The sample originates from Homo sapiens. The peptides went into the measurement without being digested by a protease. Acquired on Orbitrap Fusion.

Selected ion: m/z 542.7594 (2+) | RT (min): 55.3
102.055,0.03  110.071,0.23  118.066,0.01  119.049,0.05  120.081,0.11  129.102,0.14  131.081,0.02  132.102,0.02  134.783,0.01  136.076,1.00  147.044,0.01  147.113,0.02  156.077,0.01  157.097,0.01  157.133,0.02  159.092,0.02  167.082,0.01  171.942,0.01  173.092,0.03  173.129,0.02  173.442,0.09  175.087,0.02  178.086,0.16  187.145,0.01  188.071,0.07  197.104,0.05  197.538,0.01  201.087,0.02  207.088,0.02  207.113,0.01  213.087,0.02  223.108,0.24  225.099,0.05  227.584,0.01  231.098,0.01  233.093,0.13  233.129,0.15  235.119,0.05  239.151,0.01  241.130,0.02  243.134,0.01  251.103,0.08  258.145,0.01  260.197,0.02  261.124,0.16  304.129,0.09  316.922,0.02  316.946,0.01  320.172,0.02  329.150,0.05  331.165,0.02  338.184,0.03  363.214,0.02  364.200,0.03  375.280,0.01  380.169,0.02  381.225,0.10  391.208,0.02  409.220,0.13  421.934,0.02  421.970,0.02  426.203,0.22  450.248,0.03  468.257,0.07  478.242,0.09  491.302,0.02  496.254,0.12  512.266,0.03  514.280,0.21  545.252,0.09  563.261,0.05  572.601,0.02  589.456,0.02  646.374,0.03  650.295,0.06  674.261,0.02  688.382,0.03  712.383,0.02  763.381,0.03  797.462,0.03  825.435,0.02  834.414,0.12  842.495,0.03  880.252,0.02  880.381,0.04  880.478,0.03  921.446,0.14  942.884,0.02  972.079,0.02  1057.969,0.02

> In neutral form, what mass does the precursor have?
(m/z − 1.00728) × 2 = 1083.504 Da.

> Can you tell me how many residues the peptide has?
Peptide length = 9 residues.

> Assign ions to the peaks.
mz,ion
110.07,H immonium
120.08,F immonium
136.08,Y immonium
197.10,internal SH-CO
207.09,internal SH-H2O
223.11,a2
225.10,internal SH
233.09,b2-H2O
233.13,internal PY-CO
235.12,internal HP
251.10,b2
261.12,internal PY
304.13,b3-H2O
320.17,internal LSH-H2O
329.15,y2
338.18,internal LSH
409.22,internal ALSH
426.20,y3
545.25,y4-H2O
563.26,y4
650.30,y5
763.38,y6
834.41,y7
921.45,y8

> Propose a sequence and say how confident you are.
  YSALSHPYF (0.99)

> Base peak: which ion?
The identity of the m/z 136.076 peak is Y immonium: the immonium ion of tyrosine.

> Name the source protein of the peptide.
Cyclin-dependent kinase 6 (CDK6, Q00534), residues 292 to 300.

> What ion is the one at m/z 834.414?
That peak, m/z 834.414, is y7: the last 7 residues (ALSHPYF), charge 1+.